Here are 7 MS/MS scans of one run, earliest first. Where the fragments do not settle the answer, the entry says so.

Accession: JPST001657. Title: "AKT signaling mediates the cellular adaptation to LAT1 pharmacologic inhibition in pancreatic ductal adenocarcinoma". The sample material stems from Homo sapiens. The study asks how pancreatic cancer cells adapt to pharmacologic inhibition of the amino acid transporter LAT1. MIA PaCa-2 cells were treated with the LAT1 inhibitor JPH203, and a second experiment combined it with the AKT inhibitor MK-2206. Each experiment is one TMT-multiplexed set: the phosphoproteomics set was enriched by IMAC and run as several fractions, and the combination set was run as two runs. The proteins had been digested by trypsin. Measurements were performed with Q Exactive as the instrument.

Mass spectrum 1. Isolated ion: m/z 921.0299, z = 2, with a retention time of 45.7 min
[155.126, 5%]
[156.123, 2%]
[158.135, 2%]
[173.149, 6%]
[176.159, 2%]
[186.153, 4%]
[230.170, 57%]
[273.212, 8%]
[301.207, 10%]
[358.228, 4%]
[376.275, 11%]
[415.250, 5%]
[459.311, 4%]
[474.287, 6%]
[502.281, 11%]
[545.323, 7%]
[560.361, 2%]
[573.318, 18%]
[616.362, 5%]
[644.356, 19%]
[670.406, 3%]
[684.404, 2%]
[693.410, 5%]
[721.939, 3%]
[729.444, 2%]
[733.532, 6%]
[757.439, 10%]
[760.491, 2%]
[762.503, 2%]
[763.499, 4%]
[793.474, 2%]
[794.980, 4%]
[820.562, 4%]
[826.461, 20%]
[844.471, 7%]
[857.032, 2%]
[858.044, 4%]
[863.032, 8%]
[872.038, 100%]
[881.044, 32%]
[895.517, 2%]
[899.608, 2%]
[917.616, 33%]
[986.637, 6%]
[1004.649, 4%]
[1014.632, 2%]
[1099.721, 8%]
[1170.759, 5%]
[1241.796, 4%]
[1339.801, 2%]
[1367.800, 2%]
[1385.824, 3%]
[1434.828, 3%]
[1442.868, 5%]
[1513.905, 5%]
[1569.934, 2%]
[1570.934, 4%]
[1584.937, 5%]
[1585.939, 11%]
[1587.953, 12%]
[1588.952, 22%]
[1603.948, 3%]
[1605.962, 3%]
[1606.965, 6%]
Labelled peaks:
- y1, 376.275
- y2, 733.532
- y3, 820.562
- y4, 917.616
- b1, 301.207
- b2, 358.228
- b3, 415.250
- b4, 502.281
- b5, 573.318
- b6, 644.356
- b7, 757.439
- y4-H2O, 899.608
- y5-H3PO4, 986.637
- y6-H3PO4, 1099.721
- y7-H3PO4, 1170.759
- y8-H3PO4, 1241.796
- y11-H3PO4, 1442.868
- y11-H3PO4^2, 721.939
- b8-H3PO4, 826.461
- b11-H3PO4, 1367.800
- b11-H3PO4^2, 684.404
- a1, 273.212
- a4, 474.287
- a5, 545.323
- a6, 616.362
- a7, 729.444
- precursor-H3PO4^2, 872.038
- tag ion, 230.170
Best match: [TMT6plex]-AGGSAALS[Phospho]PSK[TMT6plex]K[TMT6plex], probability 0.99
Theoretical neutral mass: 1840.0428 Da; Share of listed intensity explained: 66%; Cleavages seen: 11 of 11

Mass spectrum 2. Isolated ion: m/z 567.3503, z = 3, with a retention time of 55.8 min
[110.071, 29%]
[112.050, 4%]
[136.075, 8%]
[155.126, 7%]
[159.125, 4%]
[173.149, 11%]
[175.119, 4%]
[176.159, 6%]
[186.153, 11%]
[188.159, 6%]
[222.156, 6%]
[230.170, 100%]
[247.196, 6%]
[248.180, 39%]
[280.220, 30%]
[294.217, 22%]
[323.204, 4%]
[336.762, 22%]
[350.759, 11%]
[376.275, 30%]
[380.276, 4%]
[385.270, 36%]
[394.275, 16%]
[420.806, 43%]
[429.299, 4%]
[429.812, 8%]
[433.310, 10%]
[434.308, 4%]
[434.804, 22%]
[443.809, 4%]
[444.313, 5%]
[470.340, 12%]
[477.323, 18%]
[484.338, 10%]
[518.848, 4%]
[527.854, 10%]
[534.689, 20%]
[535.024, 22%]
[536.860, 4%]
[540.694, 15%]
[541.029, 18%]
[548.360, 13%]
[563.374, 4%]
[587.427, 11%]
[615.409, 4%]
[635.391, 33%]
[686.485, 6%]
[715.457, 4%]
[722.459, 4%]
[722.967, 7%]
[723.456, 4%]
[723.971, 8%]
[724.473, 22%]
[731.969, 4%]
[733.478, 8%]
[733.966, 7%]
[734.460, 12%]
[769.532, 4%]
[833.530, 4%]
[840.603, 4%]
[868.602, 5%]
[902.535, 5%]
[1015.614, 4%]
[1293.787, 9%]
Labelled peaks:
- y1, 376.275
- y2, 477.323
- y3, 548.360
- y4, 635.391
- y5, 734.460
- y6, 833.530
- b1, 587.427
- b1^2, 294.217
- b2^2, 350.759
- b3-H3PO4, 769.532
- b3-H3PO4^2, 385.270
- b4-H3PO4, 868.602
- b4-H3PO4^2, 434.804
- b5-H3PO4^2, 484.338
- b6-H3PO4^2, 527.854
- b7-H3PO4^2, 563.374
- precursor-H3PO4^3, 534.689
- tag ion, 230.170
- precursor-H3PO4^3+i, 535.024
Best match: [TMT6plex]-K[TMT6plex]IS[Phospho]VVSATK[TMT6plex], probability 0.99
Theoretical neutral mass: 1699.0254 Da; Share of listed intensity explained: 46%; Cleavages seen: 8 of 8

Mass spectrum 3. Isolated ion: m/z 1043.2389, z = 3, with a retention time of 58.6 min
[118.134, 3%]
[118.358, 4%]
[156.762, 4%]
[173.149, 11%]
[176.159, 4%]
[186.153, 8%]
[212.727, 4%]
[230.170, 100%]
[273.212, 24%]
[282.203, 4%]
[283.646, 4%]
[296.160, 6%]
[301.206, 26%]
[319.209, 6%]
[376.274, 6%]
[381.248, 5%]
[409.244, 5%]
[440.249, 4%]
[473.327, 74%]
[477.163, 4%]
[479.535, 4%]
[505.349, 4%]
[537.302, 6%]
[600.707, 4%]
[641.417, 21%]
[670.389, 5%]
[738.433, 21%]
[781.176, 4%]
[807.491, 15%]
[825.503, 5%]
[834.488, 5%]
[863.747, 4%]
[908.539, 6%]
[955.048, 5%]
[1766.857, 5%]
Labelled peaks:
- y1, 376.274
- y2, 473.327
- y4, 641.417
- b1, 301.206
- b7, 908.539
- b12^2, 834.488
- y6-H3PO4, 807.491
- a1, 273.212
- internal PPT, 296.160
- internal PPTL, 409.244
- internal PTLQ, 440.249
- internal PPTLQ, 537.302
- tag ion, 230.170
Best match: [TMT6plex]-APPTLQAETATK[TMT6plex]PQATSAPS[Phospho]PAPK[TMT6plex], probability 0.40; [TMT6plex]-APPTLQAETATK[TMT6plex]PQATS[Phospho]APSPAPK[TMT6plex], probability 0.30; [TMT6plex]-APPTLQAETATK[TMT6plex]PQAT[Phospho]SAPSPAPK[TMT6plex], probability 0.15
The doubt is over which residue is modified.

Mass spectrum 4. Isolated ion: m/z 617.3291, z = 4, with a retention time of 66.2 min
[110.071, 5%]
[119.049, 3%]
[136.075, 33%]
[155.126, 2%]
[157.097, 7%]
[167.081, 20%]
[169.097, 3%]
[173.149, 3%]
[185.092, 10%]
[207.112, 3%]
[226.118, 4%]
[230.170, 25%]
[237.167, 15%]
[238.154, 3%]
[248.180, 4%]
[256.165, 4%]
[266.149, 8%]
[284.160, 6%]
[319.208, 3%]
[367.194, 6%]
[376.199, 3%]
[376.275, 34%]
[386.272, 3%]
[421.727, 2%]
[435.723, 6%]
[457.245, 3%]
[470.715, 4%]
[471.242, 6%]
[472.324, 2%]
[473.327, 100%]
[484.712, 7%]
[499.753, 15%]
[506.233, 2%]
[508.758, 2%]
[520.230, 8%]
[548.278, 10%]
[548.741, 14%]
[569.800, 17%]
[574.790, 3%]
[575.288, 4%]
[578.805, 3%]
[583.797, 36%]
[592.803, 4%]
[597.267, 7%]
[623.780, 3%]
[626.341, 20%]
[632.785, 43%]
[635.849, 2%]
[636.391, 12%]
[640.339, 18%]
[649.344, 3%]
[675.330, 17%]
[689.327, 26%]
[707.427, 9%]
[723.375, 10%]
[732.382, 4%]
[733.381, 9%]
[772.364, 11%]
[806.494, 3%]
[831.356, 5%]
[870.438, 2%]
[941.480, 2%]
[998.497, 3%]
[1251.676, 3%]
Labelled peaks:
- y1, 376.275
- y2, 473.327
- y2^2, 237.167
- y3, 636.391
- y4, 707.427
- y5, 806.494
- b1, 386.272
- b4, 831.356
- b5^2, 484.712
- b6^2, 520.230
- b7^2, 548.741
- b8^2, 597.267
- b9^2, 632.785
- b10^2, 689.327
- b4-H3PO4, 733.381
- b4-H3PO4^2, 367.194
- b5-H3PO4, 870.438
- b5-H3PO4^2, 435.723
- b6-H3PO4, 941.480
- b6-H3PO4^2, 471.242
- b7-H3PO4, 998.497
- b7-H3PO4^2, 499.753
- b8-H3PO4^2, 548.278
- b9-H3PO4^2, 583.797
- b9-H2O^2, 623.780
- b10-H3PO4^2, 640.339
- b12-H3PO4^2, 732.382
- b12-H2O^2, 772.364
- internal PS-CO, 157.097
- internal PS-H2O, 167.081
- internal PA, 169.097
- internal PS, 185.092
- internal AGP, 226.118
- internal PSV-H2O, 266.149
- internal PSV, 284.160
- Imm-H, 110.071
- Imm-Y, 136.075
- tag ion, 230.170
Best match: [TMT6plex]-RYS[Phospho]DHAGPAIPSVVAYPK[TMT6plex], probability 0.99
Theoretical neutral mass: 2465.2874 Da; Share of listed intensity explained: 80%; Cleavages seen: 13 of 17

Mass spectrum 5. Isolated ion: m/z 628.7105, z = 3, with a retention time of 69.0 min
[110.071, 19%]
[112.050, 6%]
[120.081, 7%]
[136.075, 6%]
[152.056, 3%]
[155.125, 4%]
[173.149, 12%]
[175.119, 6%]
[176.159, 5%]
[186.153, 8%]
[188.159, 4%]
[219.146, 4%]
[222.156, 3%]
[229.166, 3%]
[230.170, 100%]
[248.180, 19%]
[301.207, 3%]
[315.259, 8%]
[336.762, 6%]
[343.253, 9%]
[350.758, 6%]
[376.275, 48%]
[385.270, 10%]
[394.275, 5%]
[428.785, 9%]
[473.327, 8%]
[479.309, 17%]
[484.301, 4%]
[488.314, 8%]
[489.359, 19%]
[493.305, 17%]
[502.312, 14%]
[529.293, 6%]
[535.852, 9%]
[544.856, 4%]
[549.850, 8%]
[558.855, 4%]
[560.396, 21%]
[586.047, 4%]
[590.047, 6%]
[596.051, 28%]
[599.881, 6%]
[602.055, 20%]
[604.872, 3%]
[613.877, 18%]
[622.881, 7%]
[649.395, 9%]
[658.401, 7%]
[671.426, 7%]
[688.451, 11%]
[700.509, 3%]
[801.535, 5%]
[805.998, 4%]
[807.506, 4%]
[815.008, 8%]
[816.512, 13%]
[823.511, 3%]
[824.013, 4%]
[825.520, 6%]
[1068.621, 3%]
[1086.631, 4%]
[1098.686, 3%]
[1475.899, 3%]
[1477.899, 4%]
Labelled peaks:
- y1, 376.275
- y2, 489.359
- y3, 560.396
- y4, 688.451
- y5, 801.535
- b1, 343.253
- b2, 700.509
- b2^2, 350.758
- b3^2, 394.275
- y4-NH3, 671.426
- y8-H3PO4, 1086.631
- b3-H2O^2, 385.270
- b4-H3PO4^2, 428.785
- b5-H3PO4^2, 493.305
- b6-H3PO4, 1098.686
- b6-H3PO4^2, 549.850
- b7-H3PO4^2, 613.877
- b8-H3PO4^2, 649.395
- a1, 315.259
- precursor-H3PO4^3, 596.051
- tag ion, 230.170
Best match: [TMT6plex]-LK[TMT6plex]SS[Phospho]ELQAIK[TMT6plex], probability 0.60; [TMT6plex]-LK[TMT6plex]S[Phospho]SELQAIK[TMT6plex], probability 0.40
The doubt is over which residue is modified.

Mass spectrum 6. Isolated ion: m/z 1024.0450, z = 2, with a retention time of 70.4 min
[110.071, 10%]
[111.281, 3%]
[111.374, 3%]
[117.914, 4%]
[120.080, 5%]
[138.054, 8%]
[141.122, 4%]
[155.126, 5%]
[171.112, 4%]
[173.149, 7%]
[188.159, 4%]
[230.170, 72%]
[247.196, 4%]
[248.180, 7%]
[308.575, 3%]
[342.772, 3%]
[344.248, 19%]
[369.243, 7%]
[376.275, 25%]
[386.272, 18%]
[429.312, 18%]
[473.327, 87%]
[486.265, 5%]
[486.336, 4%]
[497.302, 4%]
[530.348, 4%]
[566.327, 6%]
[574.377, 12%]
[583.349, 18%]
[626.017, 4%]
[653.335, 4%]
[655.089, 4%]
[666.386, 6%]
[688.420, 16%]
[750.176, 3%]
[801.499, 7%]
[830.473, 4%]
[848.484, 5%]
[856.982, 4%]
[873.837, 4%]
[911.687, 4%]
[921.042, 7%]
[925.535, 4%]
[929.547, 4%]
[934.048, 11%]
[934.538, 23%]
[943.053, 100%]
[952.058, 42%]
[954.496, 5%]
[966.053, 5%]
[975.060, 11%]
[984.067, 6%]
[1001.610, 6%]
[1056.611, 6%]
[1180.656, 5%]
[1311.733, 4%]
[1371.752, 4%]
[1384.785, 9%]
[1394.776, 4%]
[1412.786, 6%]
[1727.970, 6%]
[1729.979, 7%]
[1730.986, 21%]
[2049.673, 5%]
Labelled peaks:
- y1, 376.275
- y2, 473.327
- y3, 574.377
- y4, 688.420
- y5, 801.499
- y7, 1001.610
- b1, 386.272
- y8-NH3^2, 566.327
- b2-NH3, 497.302
- b3-H3PO4, 583.349
- a2, 486.336
- a3, 653.335
- precursor-H3PO4^2, 975.060
- Imm-F, 120.080
- tag ion, 230.170
Best match: [TMT6plex]-RQS[Phospho]M[Oxidation]AFSILNTPK[TMT6plex], probability 0.95
Theoretical neutral mass: 2046.0739 Da; Share of listed intensity explained: 40%; Cleavages seen: 7 of 12

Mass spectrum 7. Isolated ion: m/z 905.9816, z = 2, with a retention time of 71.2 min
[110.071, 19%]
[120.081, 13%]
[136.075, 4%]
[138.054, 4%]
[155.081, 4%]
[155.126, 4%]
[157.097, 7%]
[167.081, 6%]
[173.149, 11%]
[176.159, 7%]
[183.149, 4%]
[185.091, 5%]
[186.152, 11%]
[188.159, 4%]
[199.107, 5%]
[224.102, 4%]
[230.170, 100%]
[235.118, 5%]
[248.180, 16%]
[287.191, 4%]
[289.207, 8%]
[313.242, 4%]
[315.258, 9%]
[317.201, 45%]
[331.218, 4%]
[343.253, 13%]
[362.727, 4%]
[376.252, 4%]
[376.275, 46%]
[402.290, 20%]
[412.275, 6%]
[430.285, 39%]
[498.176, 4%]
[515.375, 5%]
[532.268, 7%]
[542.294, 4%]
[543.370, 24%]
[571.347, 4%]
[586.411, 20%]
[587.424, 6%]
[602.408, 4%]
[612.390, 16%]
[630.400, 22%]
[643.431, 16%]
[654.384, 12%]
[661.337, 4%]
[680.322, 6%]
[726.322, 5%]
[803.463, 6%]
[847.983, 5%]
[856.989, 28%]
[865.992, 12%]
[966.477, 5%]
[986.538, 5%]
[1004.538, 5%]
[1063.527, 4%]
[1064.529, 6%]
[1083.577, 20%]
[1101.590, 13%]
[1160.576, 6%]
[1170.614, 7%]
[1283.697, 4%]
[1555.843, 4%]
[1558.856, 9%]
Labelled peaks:
- y1, 376.275
- y3, 586.411
- y4, 643.431
- y5, 803.463
- b1, 317.201
- b2, 430.285
- b3, 543.370
- b4, 630.400
- y9-H3PO4, 1083.577
- y9-H3PO4^2, 542.294
- y10-H3PO4, 1170.614
- y11-H3PO4, 1283.697
- b2-H2O, 412.275
- b4-H2O, 612.390
- a1, 289.207
- a2, 402.290
- a3, 515.375
- a4, 602.408
- precursor-H3PO4^2, 856.989
- internal PG, 155.081
- internal SP-CO, 157.097
- internal SP-H2O, 167.081
- internal SP, 185.091
- tag ion, 230.170
Best match: [TMT6plex]-SILSPGGS[Phospho]C[Carbamidomethyl]GPIK[TMT6plex], probability 0.65; [TMT6plex]-SILS[Phospho]PGGSC[Carbamidomethyl]GPIK[TMT6plex], probability 0.35
The doubt is over which residue is modified.